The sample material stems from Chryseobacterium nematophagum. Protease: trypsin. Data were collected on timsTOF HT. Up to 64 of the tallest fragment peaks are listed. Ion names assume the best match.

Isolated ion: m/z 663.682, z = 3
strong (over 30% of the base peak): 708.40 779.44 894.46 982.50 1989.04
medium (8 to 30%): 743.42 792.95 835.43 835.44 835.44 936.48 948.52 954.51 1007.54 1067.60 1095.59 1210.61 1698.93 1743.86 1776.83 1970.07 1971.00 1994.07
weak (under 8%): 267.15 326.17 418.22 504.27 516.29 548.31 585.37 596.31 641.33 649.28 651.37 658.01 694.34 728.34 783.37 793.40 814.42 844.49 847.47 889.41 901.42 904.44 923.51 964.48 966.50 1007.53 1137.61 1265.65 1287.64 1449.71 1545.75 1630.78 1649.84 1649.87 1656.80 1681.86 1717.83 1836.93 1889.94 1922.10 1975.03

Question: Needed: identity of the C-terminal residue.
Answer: K (lysine).

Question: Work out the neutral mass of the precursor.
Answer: Neutral mass: 1988.024 Da; formula: (m/z − 1.00728) × 3.

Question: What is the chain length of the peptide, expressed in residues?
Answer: Residues: 17.

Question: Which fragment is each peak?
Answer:
ion	m/z
y5	651.37
y6 +G	708.40
y7 +A	779.44
y8 +D	894.46
y9 +I	1007.54
b7	835.43
b7++	418.22
b8 +F	982.50
b9 +I	1095.59
b10 +D	1210.61
b11++ +A	641.33
b14 +GEY	1630.78
b15 +L	1743.86
b8-H2O	964.48
b13-H2O	1449.71
a8	954.51
a9	1067.60
precursor-NH3+++	658.01
precursor	1989.04

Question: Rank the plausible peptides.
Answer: KKNTFTDFIDAGEYLVK
Probability correct: 99%
Other candidates: none

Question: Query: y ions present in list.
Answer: y5, y6, y7, y8 and y9.

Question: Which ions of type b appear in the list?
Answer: b7, b8, b9, b10, b11, b14 and b15.